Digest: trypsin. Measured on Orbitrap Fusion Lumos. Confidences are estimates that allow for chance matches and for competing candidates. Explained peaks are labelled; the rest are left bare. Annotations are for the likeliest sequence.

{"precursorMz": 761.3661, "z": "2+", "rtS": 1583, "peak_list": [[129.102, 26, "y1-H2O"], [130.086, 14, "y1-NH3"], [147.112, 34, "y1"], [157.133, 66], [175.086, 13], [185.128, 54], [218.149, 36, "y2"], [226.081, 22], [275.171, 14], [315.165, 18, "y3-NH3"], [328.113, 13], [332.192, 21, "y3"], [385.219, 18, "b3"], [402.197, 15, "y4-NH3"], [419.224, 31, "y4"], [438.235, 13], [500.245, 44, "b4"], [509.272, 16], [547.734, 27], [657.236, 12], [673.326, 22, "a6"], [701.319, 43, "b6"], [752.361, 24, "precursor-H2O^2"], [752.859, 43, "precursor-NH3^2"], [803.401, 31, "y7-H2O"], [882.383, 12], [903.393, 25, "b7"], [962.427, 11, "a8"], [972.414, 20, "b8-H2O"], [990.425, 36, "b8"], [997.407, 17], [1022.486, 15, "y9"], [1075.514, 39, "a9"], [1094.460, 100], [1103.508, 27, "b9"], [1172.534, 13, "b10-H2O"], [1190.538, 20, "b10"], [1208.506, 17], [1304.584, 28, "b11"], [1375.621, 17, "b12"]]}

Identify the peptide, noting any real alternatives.
RLDDNSW(ox)SISNAK [highly likely]